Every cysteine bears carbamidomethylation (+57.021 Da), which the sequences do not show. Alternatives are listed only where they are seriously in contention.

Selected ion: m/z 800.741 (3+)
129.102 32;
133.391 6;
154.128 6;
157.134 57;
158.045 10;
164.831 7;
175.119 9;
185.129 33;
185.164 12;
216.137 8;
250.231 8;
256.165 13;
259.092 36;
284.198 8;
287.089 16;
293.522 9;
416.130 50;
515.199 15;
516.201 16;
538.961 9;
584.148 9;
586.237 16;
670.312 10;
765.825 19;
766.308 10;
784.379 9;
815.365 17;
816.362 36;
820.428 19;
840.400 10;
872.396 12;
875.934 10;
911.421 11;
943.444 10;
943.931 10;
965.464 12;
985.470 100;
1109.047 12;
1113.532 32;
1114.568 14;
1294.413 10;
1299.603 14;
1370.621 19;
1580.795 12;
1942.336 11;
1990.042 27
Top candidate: AIASKPDHPLAWQGLANYYER (0.90)
Formula: C110H162N30O31
Theoretical neutral mass: 2399.2022 Da
Intensity explained: 40%
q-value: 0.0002
Taxon: Trichoplusia ni
Order not shown by the fragments: A1-I2, S4-K5, P6-H8, P9-A11, G14-L15, A16-E20
Labelled peaks:
985.47	y8+
157.13	a2+
185.13	b2+
1113.53	y9+
820.43	b8+
815.37	y6+
1299.60	y10+
256.17	b3+
1580.80	y13+
965.46	y16++
911.42	y7-NH3+
175.12	y1+

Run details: The study's record names Spodoptera frugiperda and Trichoplusia ni. Experimental condition: strain: High Five; material: cells; extract: tryptic peptides, high pH reversed-phase prefractionated; method: MaxQuant Andromeda peak list, HCD FTMS. The proteins underwent trypsin digestion. Charge deconvolution was applied to those fragments whose charge was readable.